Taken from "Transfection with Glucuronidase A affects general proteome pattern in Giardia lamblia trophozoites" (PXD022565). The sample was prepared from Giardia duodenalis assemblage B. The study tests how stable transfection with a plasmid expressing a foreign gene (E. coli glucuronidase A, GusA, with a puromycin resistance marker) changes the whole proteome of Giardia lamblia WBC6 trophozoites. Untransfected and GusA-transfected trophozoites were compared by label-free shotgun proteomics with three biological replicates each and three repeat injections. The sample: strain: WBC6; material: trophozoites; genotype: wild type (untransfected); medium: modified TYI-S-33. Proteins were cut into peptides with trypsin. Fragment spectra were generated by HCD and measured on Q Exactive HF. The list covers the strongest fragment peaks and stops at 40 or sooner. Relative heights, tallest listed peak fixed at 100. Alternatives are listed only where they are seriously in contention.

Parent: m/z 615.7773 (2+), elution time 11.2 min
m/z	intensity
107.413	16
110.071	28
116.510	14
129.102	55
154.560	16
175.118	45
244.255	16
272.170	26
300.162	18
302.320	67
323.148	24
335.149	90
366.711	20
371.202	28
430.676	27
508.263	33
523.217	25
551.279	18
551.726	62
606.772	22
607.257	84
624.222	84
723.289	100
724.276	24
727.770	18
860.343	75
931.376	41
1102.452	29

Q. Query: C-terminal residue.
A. R (arginine).

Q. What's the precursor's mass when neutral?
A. Applying (m/z − 1.00728) × 2 yields 1229.540 Da.

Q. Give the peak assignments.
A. y_5 at 723.289; y_2 at 335.149; y_4 at 624.222; prec-NH3^2 at 607.257; y_6 at 860.343; y_9^2 at 551.726; y_1 at 175.118; y_7 at 931.376; b_5 at 508.263; y_9 at 1102.452; b_4 at 371.202; imm H at 110.071; y_6^2 at 430.676; a_3 at 272.170; y_8^2 at 523.217; int(NAH) at 323.148; prec-H2O^2 at 606.772; b_3 at 300.162

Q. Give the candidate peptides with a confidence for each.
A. KGNAHVC[+57.0215]EC[+57.0215]R (confidence 99%)

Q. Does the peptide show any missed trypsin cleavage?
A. Yes; the enzyme missed 1, after K1.